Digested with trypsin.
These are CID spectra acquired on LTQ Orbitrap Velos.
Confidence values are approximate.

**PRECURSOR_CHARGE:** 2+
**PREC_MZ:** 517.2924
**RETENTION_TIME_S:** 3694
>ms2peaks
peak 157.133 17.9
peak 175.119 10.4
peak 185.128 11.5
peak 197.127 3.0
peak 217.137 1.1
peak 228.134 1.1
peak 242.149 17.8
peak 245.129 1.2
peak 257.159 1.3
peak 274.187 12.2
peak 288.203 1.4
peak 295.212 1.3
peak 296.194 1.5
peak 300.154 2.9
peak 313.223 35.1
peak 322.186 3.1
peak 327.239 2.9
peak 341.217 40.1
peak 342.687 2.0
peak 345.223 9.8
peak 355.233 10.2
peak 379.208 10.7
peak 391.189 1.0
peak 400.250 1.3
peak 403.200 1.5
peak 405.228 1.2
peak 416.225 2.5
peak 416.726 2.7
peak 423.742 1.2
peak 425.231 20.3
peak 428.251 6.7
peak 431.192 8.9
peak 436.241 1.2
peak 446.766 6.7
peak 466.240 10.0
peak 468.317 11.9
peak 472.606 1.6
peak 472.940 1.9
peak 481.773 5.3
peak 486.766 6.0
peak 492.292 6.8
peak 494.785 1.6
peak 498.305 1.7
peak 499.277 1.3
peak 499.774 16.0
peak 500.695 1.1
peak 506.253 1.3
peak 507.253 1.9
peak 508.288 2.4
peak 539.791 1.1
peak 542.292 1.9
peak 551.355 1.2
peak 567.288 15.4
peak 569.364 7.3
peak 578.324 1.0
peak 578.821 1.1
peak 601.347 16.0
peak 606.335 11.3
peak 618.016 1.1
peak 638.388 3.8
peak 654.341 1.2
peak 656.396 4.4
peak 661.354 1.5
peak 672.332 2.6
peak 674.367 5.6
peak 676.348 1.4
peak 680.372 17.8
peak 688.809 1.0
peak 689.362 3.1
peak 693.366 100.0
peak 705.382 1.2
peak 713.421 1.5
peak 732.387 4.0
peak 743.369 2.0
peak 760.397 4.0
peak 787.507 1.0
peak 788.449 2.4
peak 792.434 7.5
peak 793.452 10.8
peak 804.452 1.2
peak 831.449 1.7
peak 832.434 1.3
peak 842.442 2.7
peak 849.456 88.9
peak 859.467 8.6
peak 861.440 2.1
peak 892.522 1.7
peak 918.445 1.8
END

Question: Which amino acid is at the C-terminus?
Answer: Arginine, symbol R.

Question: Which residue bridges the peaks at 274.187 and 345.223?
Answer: A gap of 71.036 fits alanine (A), residue mass 71.037.

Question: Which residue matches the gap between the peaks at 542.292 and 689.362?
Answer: Peak-to-peak difference 147.070; matches phenylalanine (F), residue mass 147.068.

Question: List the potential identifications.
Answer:
1. AIGVSNFAVR (prob. 99%)

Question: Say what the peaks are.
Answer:
693.366 → y6
849.456 → y8
341.217 → b4
313.223 → a4
425.231 → y8(2+)
157.133 → a2
242.149 → b3
274.187 → y2
185.128 → b2
606.335 → y5
175.119 → y1
345.223 → y3
859.467 → b9
792.434 → y7
492.292 → y4
428.251 → b5
481.773 → y9(2+)
760.397 → b8
689.362 → b7
842.442 → b9-17
672.332 → b7-17
416.225 → y8-18(2+)
508.288 → precursor-18(2+)
743.369 → b8-17
542.292 → b6
831.449 → y8-18
832.434 → y8-17
257.159 → y2-17

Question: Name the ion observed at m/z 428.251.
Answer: mz=428.251; ion=b5; description=the first 5 residues (AIGVS), charge 1+